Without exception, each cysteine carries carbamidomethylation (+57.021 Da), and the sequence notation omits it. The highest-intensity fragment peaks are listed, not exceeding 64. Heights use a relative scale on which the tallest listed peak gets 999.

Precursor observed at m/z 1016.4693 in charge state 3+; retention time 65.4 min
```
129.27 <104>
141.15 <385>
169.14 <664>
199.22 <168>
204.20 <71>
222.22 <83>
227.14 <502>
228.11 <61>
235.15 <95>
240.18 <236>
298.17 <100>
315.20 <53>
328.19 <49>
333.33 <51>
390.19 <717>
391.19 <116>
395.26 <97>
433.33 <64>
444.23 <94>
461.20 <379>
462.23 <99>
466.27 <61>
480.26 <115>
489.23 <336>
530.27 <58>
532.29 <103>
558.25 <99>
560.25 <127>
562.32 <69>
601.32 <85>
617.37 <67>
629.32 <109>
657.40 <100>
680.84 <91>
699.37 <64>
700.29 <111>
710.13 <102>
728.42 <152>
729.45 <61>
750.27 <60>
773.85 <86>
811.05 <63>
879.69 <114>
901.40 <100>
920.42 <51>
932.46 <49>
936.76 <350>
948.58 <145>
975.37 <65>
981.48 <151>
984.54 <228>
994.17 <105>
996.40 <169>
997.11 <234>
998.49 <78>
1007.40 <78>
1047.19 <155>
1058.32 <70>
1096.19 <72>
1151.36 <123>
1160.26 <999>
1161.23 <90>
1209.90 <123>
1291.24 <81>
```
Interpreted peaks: 204.20 is y2; 333.33 is y3; 480.26 is y4; 617.37 is y5; 997.11 is y16++; 1160.26 is y19++; 936.76 is y23+++; 169.14 is b2; 240.18 is b3; 466.27 is b5; 629.32 is b6; 728.42 is b7; 222.22 is b3-H2O; 141.15 is a2; 601.32 is a6; 948.58 is y8 or y15++; 729.45 is b7 13C
Ranking:
#1 APAPEYVPETPHHSDWQ(deam)RPSFHFEGK: 0.45
#2 APAPEYVPETPHHSDWQRPSFHFEGK as its M+1 isotope: 0.25
Precursor neutral mass: 3046.386 Da

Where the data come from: Digestion of the proteins employed trypsin. Spectrometer: Orbitrap Fusion Lumos. Expect fragment mass errors of up to 0.5 m/z.